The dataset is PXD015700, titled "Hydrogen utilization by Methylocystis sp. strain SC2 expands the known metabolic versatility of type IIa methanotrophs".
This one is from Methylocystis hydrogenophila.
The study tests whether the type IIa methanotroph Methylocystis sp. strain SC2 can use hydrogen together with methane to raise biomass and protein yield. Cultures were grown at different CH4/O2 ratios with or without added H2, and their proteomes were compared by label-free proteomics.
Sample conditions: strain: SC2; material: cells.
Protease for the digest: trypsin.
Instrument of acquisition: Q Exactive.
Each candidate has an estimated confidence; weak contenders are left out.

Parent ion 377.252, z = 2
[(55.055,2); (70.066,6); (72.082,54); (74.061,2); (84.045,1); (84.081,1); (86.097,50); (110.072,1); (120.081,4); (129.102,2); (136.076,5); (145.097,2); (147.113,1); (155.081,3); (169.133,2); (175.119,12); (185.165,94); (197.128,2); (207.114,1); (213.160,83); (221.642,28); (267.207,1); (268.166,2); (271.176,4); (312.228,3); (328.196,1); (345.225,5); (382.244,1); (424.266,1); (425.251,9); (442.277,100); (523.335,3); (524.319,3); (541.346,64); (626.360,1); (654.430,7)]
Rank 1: VIVPGLR (near certain, 99%)
Modifications: none
Calculated monoisotopic mass: 752.4909 Da
Share of listed intensity explained: 95%
Backbone bonds with an ion: 5 of 6
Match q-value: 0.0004
Neutral mass: 752.489 Da
Matched peaks:
70.066: imm P
72.082: imm V
86.097: imm L/I
155.081: int PG
169.133: int VP-CO
175.119: y1
185.165: a2
197.128: int VP
213.160: b2
221.642: y4 2+
268.166: int PGL
271.176: y5 2+
312.228: b3
328.196: y3-NH3
345.225: y3
424.266: y4-H2O
425.251: y4-NH3
442.277: y4
524.319: y5-NH3
541.346: y5
654.430: y6